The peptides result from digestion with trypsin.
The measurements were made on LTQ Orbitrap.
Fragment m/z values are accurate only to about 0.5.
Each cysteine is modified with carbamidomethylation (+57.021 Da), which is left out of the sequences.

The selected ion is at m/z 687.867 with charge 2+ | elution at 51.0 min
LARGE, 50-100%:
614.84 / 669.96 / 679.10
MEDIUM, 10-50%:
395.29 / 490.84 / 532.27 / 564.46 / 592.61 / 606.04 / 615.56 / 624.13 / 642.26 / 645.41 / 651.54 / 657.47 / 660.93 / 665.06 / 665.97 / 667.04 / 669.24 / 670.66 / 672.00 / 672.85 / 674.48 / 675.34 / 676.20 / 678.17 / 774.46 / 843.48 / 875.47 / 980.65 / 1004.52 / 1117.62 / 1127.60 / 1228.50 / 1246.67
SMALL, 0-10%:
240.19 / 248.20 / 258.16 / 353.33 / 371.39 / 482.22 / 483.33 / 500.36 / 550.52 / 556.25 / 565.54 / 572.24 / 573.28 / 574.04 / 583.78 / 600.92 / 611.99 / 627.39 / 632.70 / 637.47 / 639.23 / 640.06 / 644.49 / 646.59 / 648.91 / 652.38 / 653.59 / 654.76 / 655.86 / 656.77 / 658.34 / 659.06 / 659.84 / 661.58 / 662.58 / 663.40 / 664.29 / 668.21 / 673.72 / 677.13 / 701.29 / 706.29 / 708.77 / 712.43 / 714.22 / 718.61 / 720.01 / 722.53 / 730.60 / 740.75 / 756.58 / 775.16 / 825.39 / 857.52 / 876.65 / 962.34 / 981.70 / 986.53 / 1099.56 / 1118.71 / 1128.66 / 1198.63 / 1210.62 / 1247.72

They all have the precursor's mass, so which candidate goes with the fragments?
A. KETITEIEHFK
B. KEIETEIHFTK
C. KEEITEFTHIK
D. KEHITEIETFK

Answer B: KEIETEIHFTK. Counting the matched b and y ions gives 8 for A, 22 for B, 12 for C and 10 for D.

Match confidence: very high, 99%
Fragment ions: 679.10 -> parent-H2O++; 614.84 -> b10++ or y10-H2O++; 1117.62 -> y9; 624.13 -> y10++; 875.47 -> y7; 1004.52 -> y8; 980.65 -> b8; 1127.60 -> b9; 1246.67 -> y10; 645.41 -> y5; 843.48 -> b7; 532.27 -> y4; 395.29 -> y3; 564.46 -> b9++; 774.46 -> y6; 490.84 -> b8++; 1118.71 -> y9 13C; 986.53 -> y8-H2O; 482.22 -> b4-H2O; 371.39 -> b3; 646.59 -> y5 13C; 1128.66 -> b9 13C; 1247.72 -> y10 13C; 248.20 -> y2; 258.16 -> b2; 876.65 -> y7 13C; 627.39 -> y5-H2O; 712.43 -> b6-H2O; 240.19 -> b2-H2O; 500.36 -> b4; 981.70 -> b8 13C; 353.33 -> b3-H2O; 857.52 -> y7-H2O; 1210.62 -> b10-H2O; 825.39 -> b7-H2O